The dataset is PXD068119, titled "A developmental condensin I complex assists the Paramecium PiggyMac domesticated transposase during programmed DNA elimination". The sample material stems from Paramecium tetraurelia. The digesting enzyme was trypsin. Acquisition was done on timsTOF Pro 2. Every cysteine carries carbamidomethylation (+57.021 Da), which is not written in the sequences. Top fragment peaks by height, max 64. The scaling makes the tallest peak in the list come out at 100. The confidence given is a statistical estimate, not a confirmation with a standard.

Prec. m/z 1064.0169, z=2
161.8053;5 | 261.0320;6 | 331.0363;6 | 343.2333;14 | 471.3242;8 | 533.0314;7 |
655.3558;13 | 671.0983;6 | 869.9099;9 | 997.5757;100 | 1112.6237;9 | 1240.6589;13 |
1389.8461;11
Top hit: EVDEEEGVQDPGVSWKPVK, probability 0.90
PTMs: none; Elemental formula: C93H143N23O34; Monoisotopic mass: 2126.0168 Da; Precursor mass error: +1.2 ppm; Cleavages seen: 4 of 18; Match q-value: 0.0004; From protein: PiggyBac transposable element-derived protein domain-containing protein (GSPATT00016627001, A0DFJ7); Residues: 170-188; Protein's organism: Paramecium tetraurelia; Residues whose order the peaks leave open: E1-V8, Q9-D10, P11-W15, P17-K19
What each peak is: 343.2333 y3 | 471.3242 y4 | 655.3558 internal-PGVSWK | 997.5757 y9 | 1240.6589 y11